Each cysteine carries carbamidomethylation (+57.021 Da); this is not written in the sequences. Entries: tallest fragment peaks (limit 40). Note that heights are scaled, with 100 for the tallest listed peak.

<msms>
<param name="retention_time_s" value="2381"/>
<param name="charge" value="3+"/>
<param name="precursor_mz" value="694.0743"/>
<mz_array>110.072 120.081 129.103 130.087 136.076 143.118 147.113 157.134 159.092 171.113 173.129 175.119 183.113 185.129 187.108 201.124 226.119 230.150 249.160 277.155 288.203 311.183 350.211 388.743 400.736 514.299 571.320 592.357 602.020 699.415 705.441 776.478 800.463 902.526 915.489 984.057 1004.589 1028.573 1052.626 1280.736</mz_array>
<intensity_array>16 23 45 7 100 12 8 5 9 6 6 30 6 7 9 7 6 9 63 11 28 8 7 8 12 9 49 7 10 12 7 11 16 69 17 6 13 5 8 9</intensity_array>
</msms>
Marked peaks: 175.119: y1+; 288.203: y2+; 514.299: y4+; 571.320: y5+; 699.415: y6+; 350.211: y6++; 800.463: y7+; 400.736: y7++; 915.489: y8+; 1028.573: y9+; 902.526: y17++; 602.020: y17+++; 984.057: y18++; 277.155: b2+; 1052.626: b10+; 1280.736: b12+; 249.160: a2+; 157.134: int LA-CO; 185.129: int LA; 230.150: int TK; 311.183: int PGR; 592.357: int PGRPLA; 136.076: Y immonium
Match: LYPGRPLAIALDTKGPEIR - almost certain, 99%
Formula: C95H158N26O26
Calculated monoisotopic mass: 2079.1841 Da
Explained intensity: 71%
Bonds covered: 10 of 18
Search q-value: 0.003
Protein match: Pyruvate kinase 1 (CDC19, P00549)
Location: 73-91
Observed mass: 2079.201 Da
Order taken from the database: P3-A10, P16-E17

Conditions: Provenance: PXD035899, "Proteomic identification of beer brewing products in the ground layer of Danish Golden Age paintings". Conditions of this sample: material: painting ground layer (canvas). Cleavage enzyme: trypsin. The measurements used Q Exactive HF as the mass spectrometer and HCD for fragmentation.